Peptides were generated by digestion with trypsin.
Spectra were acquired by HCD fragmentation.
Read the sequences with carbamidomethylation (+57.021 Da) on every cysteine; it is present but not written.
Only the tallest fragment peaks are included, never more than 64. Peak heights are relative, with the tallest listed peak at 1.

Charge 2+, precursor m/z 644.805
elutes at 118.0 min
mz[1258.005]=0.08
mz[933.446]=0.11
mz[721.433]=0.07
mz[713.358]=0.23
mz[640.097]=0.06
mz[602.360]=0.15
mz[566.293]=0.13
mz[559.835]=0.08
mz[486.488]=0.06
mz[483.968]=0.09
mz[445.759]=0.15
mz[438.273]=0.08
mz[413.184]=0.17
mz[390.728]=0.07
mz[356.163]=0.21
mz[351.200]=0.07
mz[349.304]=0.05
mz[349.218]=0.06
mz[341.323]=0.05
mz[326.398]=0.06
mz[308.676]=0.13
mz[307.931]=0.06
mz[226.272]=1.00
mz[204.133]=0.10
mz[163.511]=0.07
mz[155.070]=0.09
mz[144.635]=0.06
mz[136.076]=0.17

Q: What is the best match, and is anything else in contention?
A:
* (pyro)-QMLGYFSQFGK (very strong)

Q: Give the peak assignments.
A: 204.133 -> y2; 351.200 -> y3; 566.293 -> y5; 713.358 -> y6; 933.446 -> y8; 356.163 -> b3; 413.184 -> b4; 136.076 -> Imm-Y

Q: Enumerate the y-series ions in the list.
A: y2, y3, y5, y6 and y8.

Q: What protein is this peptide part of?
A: Uncharacterized protein (CHLRE_08g368500v5, A8J450, Chlamydomonas reinhardtii), residues 39 to 49.

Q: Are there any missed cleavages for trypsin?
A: None were missed.